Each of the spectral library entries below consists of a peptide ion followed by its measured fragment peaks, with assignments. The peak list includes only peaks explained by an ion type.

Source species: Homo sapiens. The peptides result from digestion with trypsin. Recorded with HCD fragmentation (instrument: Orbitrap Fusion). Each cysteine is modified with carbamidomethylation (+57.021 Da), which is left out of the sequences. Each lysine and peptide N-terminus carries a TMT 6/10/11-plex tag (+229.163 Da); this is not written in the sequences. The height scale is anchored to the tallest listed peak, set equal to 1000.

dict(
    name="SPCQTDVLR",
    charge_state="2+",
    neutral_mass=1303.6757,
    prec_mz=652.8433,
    peak_mz=[158.092,175.118,230.094,230.169,258.090,271.176,288.202,289.206,316.147,317.201,386.146,387.270,502.293,505.172,574.286,602.222,603.344,701.290,702.343,731.402,803.393,891.429,918.416,971.451,988.486,1017.479],
    relInt=[108,788,42,1000,110,114,62,322,35,441,92,599,45,33,155,139,58,52,96,73,45,82,674,39,497,111],
    annotation=["y1-17","y1","int(PC-28)","whole tag","int(PC)","y2-17","y2","a1","int(TDV)","b1","int(PCQ)","y3","y4","int(CQTD)","b3","int(PCQTD)","y5","int(PCQTDV)","b4","y6","b5","y7","b6","y8-17","y8","b7"]
)
Match confidence: 99%

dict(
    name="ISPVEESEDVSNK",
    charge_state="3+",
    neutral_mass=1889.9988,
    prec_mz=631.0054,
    peak_mz=[230.169,315.257,332.109,343.253,376.275,430.285,490.316,560.327,577.348,598.409,626.406,676.414,755.448,791.438,856.492,884.482,953.508,971.526,1215.590],
    relInt=[712,81,122,210,358,464,425,80,1000,216,646,160,634,219,104,265,111,82,231],
    annotation=["whole tag","a1","int(SED)","b1","y1","b2","y2","y3-17","y3","a4","b4","y4","b5","y5","a6","b6","b7-18","b7","b9"]
)
Match confidence: 99%

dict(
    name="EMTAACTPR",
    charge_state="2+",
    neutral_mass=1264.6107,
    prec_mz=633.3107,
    peak_mz=[133.043,158.092,175.118,230.170,255.144,272.171,331.216,356.189,359.212,462.253,490.253,563.300,573.283,591.298,604.279,662.337,675.324,733.372,776.372,865.412,893.403,907.408],
    relInt=[330,164,354,1000,855,373,353,66,541,78,244,70,74,359,93,601,197,740,186,197,371,393],
    annotation=["immonium C(cam)","y1-17","y1","whole tag","y2-17","y2","a1","y3-17","b1","a2","b2","a3","b3-18","b3","y5","b4","y6","b5","y7","a6","b6","y8"]
)
Match confidence: 99%

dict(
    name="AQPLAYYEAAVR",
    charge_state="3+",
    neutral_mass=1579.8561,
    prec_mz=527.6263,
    peak_mz=[136.076,175.118,230.170,257.162,273.211,293.114,301.208,364.149,401.269,416.262,429.265,545.301,611.406,639.404,708.364,710.445,871.426,942.465],
    relInt=[178,62,89,14,12,10,26,12,128,40,1000,50,12,45,40,53,30,36],
    annotation=["immonium Y","y1","whole tag","y2-17","a1","int(YE)","b1","int(YEA)","a2","y4","b2","y5","a4","b4","y6","b5","y7","y8"]
)
Match confidence: 99%

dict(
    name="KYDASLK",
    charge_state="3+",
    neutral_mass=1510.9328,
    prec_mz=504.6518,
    peak_mz=[230.170,294.216,376.276,433.261,468.787,489.361,512.298,576.388,647.429,762.451,925.524,1136.675],
    relInt=[917,137,333,1000,62,91,235,107,444,85,155,86],
    annotation=["whole tag","b1^2+","y1","b3^2+","b4^2+","y2","b5^2+","y3","y4","y5","y6","b6"]
)
Match confidence: 99%

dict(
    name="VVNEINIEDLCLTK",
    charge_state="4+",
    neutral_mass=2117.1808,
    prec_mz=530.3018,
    peak_mz=[133.042,197.128,200.138,215.139,227.066,228.133,230.169,239.166,243.134,245.076,246.126,274.120,301.243,329.237,339.165,340.149,357.173,358.160,366.715,376.274,389.148,428.306,459.312,472.203,477.322,514.352,542.348,572.391,590.406,643.396,671.390,732.427,750.437,784.475,863.521,881.482,898.516,978.542,1107.589,1255.668],
    relInt=[261,32,386,39,27,194,289,37,37,59,55,39,82,249,37,54,62,152,24,542,28,256,38,80,946,29,497,92,343,265,1000,62,208,202,48,33,229,47,40,48],
    annotation=["immonium C(cam)","int(LT-18)","int(IN-28)","int(LT)","int(ED-18)","int(IN)","whole tag","y2^2+","int(EI)","int(ED)","int(LC-28)","int(LC)","a1","b1","int(NEI-18)","int(IED-18)","int(NEI)","int(IED)","y4-18^2+","y1","int(DLC)","b2","y2-18","int(NIED)","y2","a3","b3","y3-18","y3","a4","b4","y4-18","y4","b5","y5","b6-17","b6","y6","y7","b9"]
)
Match confidence: 99%